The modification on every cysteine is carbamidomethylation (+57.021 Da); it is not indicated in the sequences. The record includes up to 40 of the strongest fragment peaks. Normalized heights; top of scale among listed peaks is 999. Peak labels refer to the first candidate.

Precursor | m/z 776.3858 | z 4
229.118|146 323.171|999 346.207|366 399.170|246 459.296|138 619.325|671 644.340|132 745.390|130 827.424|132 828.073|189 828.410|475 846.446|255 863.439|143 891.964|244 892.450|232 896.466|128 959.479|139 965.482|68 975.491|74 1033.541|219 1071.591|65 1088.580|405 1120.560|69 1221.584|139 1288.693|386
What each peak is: 346.207 y3, 459.296 y4, 619.325 y5, 846.446 y7, 975.491 y8, 1088.580 y9, 1288.693 y11, 827.424 y14^2, 229.118 b2, 891.964 y15-H2O^2, 892.450 y15-NH3^2, 399.170 b4-H2O
Sequence: EVGMVFQHFNLFPHMTVLENLCLAQK 0.90
Chemical formula: C141H216N36O37S3 | Error: -4.8 ppm | Intensity explained: 53% | From protein: Glutamine transport ATP-binding protein GlnQ (glnQ, Q88D07) | Protein's organism: Pseudomonas putida | Neutral mass: 3101.514 Da

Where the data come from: The sample was obtained from Pseudomonas putida KT2440. Sample details: strain: PaW85 (KT2440 isogenic); material: whole cells; genotype: rluA deletion; medium: M9 glucose + casamino acids; time: mid-log phase. Digestion of the proteins employed trypsin. Tandem mass spectra were obtained on LTQ Orbitrap XL.